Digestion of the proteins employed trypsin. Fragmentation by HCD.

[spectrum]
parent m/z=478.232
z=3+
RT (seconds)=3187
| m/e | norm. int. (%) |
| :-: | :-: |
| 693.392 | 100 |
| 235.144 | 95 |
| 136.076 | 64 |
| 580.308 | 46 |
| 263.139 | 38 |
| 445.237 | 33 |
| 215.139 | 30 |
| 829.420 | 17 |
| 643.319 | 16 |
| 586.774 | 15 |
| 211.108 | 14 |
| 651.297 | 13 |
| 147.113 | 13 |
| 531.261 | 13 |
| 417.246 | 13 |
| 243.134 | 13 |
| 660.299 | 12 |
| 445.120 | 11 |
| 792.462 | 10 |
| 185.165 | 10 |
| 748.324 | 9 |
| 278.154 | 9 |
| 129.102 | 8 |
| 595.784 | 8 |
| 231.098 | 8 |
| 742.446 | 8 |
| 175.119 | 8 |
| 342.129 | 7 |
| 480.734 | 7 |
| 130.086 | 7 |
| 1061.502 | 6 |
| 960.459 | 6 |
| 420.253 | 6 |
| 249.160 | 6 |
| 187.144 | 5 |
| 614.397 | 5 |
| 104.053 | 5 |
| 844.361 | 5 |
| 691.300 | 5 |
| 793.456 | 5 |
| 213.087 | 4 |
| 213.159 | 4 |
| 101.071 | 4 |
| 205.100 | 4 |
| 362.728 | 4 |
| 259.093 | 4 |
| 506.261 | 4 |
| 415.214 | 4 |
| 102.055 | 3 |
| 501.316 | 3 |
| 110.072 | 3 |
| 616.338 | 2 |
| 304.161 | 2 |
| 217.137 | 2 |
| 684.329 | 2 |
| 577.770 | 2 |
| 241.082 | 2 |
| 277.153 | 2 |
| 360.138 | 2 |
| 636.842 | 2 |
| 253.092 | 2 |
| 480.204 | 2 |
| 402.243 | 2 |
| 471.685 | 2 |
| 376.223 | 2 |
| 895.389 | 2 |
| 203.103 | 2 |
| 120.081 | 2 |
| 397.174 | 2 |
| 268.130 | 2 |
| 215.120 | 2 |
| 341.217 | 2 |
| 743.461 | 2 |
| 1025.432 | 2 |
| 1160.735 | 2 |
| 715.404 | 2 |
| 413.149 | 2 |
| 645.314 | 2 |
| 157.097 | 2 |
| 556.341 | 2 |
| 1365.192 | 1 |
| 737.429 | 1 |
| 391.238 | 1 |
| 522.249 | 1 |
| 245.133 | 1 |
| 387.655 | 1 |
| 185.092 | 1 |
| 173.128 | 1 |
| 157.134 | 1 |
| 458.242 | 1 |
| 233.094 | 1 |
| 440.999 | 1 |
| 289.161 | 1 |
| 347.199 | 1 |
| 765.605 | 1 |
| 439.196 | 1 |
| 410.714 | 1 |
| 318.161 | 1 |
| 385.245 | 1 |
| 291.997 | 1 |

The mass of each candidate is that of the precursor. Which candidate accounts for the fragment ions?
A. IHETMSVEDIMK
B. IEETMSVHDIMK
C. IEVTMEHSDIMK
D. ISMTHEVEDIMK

B. Count of matched b and y ions: 6 for A, 15 for B, 7 for C and 6 for D.

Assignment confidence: 99%
Marked peaks: 102.06 [Imm-E]; 104.05 [Imm-M]; 110.07 [Imm-H]; 129.10 [y1-H2O]; 130.09 [y1-NH3]; 147.11 [y1]; 215.14 [a2]; 243.13 [b2]; 278.15 [y2]; 342.13 [internal EET-H2O]; 360.14 [internal EET]; 391.24 [y3]; 415.21 [y7++]; 480.73 [y8++]; 506.26 [y4]; 522.25 [y9-H2O++]; 531.26 [y9++]; 586.77 [y10-H2O++]; 595.78 [y10++]; 643.32 [y5]; 651.30 [y11-H2O++]; 660.30 [y11++]; 691.30 [b6]; 829.42 [y7]; 960.46 [y8]; 1061.50 [y9]